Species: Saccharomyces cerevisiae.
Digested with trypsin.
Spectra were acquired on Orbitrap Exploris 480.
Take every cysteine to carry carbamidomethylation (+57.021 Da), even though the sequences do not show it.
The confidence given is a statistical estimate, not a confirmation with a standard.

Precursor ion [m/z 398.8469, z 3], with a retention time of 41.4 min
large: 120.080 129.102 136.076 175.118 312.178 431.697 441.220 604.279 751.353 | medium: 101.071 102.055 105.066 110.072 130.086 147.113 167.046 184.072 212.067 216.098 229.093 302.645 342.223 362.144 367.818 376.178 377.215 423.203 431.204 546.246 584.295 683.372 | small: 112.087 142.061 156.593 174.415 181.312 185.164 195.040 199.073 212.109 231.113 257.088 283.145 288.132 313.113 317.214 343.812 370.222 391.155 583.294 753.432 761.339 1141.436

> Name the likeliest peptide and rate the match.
{"NNSQFYEHR": "99%"}

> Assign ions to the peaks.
[(101.071, "imm Q"), (102.055, "imm E"), (110.072, "imm H"), (112.087, "imm R-NH3"), (120.080, "imm F"), (136.076, "imm Y"), (156.593, "y2++"), (175.118, "y1"), (212.067, "b2-NH3"), (212.109, "y3-H2O++"), (216.098, "int SQ"), (229.093, "b2"), (288.132, "a3"), (302.645, "y4++"), (312.178, "y2"), (376.178, "y5++"), (423.203, "y3-H2O"), (431.204, "y6-H2O++"), (431.697, "y6-NH3++"), (441.220, "y3"), (604.279, "y4"), (751.353, "y5")]

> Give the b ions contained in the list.
b2.

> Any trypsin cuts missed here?
No missed cleavages.